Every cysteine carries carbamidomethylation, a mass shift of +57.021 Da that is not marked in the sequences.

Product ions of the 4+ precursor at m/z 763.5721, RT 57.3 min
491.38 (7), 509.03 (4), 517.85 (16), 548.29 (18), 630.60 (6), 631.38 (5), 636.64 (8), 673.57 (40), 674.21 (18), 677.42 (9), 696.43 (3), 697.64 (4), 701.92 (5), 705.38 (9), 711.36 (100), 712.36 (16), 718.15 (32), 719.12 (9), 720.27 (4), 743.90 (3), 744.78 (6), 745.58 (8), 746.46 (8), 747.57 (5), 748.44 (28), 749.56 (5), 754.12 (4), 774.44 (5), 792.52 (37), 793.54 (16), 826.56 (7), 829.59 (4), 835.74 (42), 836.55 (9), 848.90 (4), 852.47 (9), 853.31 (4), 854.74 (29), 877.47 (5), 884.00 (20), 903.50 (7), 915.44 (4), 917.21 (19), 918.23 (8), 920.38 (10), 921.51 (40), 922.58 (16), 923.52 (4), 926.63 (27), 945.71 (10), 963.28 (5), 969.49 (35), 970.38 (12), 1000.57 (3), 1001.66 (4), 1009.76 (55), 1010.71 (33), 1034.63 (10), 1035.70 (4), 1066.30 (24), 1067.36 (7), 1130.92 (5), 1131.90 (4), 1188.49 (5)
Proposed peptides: not identified
Measured neutral mass: 3050.259 Da

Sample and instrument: Sample source (organism): Homo sapiens. Recorded for this sample: material: carotid atherosclerotic plaque tissue; clinical group: carotid atherosclerosis; method: SDS-PAGE in-gel tryptic digest, label-free LC-MS/MS; fraction: gel band 16. Digestion enzyme: trypsin. Peptides were fragmented with CID. Fragment tolerance: 0.5 m/z.